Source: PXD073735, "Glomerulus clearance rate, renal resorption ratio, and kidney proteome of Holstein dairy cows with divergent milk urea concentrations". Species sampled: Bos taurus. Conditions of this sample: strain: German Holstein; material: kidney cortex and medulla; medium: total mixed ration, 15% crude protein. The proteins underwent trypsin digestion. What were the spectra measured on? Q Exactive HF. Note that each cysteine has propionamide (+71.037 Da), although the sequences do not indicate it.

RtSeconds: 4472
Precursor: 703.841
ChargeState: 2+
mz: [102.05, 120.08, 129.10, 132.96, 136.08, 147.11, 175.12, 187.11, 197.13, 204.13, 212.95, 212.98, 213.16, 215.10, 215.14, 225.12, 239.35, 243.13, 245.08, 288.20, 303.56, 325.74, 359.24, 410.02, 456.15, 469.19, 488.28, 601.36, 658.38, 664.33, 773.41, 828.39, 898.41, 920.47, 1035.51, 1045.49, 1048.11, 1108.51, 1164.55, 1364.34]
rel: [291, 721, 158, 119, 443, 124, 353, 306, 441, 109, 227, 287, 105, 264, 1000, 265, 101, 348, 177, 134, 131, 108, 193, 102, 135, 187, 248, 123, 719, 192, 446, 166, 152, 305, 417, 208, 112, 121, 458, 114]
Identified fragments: 215.14 a(2); 120.08 F immonium; 658.38 y(6); 1164.55 y(10); 773.41 y(7); 1035.51 y(9); 175.12 y(1); 243.13 b(2); 920.47 y(8); 102.05 a(1); 225.12 b(2)-18; 488.28 y(4); 359.24 y(3); 469.19 b(4)-18; 245.08 ED internal; 288.20 y(2); 601.36 y(5)
Likeliest peptide: EIEDFDGLEALR (confidence 99%)
Molecular formula: C61H95N15O23
Theoretical neutral mass: 1405.6725 Da
Explained intensity: 60%
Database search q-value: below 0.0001
Source protein: Ran GTPase-activating protein 1 (RANGAP1, A0A3Q1NF03)
Location: 76-87
Species: Bos taurus
Precursor neutral mass: 1405.667 Da